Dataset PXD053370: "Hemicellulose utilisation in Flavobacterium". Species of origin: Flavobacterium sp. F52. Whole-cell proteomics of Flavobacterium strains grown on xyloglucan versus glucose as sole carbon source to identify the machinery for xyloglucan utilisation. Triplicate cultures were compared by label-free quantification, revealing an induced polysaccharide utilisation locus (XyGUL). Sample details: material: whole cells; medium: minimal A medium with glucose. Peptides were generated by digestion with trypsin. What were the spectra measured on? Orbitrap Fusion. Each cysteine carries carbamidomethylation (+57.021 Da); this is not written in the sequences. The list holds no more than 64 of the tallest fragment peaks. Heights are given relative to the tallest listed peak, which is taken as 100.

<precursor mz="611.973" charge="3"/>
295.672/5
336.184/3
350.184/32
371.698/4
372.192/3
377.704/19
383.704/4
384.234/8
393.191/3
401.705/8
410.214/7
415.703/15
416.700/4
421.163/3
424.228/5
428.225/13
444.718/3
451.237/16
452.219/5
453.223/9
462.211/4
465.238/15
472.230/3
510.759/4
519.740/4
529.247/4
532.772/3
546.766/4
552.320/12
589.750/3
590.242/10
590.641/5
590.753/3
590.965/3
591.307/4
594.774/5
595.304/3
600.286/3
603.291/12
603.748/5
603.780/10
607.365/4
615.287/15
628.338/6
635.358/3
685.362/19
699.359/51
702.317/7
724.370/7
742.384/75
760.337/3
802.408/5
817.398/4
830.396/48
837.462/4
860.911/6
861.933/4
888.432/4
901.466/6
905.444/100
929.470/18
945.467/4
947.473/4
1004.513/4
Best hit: LNRPSMMVYGGSIHSGK, confident
Monoisotopic mass: 1832.9026 Da
Explained intensity: 66%
Cleavages seen: 9 of 16
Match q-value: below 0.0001
Measured neutral mass: 1832.897 Da
Residues the ladder does not order: N2-R3, P4-M6, S12-I13, H14-K17
Peak assignments:
350.184 b6(2+)
371.698 y8(2+)
384.234 b3
410.214 y4-18
415.703 b7(2+)
428.225 y4
444.718 y9-17(2+)
453.223 y9(2+)
465.238 b8(2+)
472.230 RPSM internal
546.766 b9(2+)
628.338 y6
685.362 y7
699.359 b6
724.370 y8-18
742.384 y8
802.408 a7
830.396 b7
860.911 y16(2+)
888.432 y9-17
905.444 y9
929.470 b8
1004.513 y10